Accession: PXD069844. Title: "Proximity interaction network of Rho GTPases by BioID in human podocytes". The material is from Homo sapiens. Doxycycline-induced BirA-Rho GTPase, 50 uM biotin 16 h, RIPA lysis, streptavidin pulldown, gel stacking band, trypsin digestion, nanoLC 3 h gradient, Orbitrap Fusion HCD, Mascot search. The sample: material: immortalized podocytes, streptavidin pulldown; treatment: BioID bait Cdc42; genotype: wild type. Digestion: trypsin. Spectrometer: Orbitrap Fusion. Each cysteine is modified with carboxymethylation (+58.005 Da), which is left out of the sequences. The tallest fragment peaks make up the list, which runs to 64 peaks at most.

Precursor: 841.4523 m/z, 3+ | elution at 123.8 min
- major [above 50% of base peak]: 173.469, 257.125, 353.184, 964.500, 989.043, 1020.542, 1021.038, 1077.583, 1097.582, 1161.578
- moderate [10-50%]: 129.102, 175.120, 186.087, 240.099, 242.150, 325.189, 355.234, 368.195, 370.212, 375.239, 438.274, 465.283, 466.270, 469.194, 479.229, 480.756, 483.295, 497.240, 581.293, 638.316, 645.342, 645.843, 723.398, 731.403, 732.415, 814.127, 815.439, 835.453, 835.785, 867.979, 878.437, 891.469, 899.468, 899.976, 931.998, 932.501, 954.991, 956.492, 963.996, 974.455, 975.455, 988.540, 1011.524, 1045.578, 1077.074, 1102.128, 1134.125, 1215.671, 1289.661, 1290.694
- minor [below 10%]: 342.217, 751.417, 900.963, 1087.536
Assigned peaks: 175.12 -> y1, 375.24 -> y3, 731.40 -> y7, 878.44 -> y8, 1161.58 -> y10, 581.29 -> y10^2+, 1289.66 -> y11, 645.34 -> y11^2+, 835.45 -> y15^2+, 899.47 -> y16^2+, 964.00 -> y17^2+, 1020.54 -> y18^2+, 1077.07 -> y19^2+, 186.09 -> b2, 257.13 -> b3, 370.21 -> b4, 483.30 -> b5, 1097.58 -> y10-CH4SO, 932.00 -> y17-CH4SO^2+, 954.99 -> y17-H2O^2+, 988.54 -> y18-CH4SO^2+, 1011.52 -> y18-H2O^2+, 240.10 -> b3-NH3, 353.18 -> b4-NH3, 465.28 -> b5-H2O, 466.27 -> b5-NH3, 932.50 -> b9-H2O, 1215.67 -> b12-H2O, 342.22 -> a4, 835.79 -> precursor-NH3^3+, 242.15 -> int(GAL), 355.23 -> int(GALL), 645.84 -> y11^2+ isotope, 899.98 -> y16^2+ isotope, 964.50 -> y17^2+ isotope, 989.04 -> y18-CH4SO^2+ isotope, 1021.04 -> y18^2+ isotope, 1077.58 -> y19^2+ isotope
Rank 1: QGALLLEQD[Dehydrated]GIIKPWM[Oxidation]GGEISLR [probable]
Modified residues: dehydration on D9 and oxidation on M16 | Monoisotopic mass: 2521.3363 Da | Share of listed intensity explained: 69% | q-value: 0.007 | Protein: Bifunctional ligase/repressor BirA (birA, P06709) | Residues: 295-317 | Taxon: Escherichia coli | Measured neutral mass: 2521.335 Da | Order not shown by the fragments: Q1-G2, D9-I12, P14-W15, G17-I20, S21-L22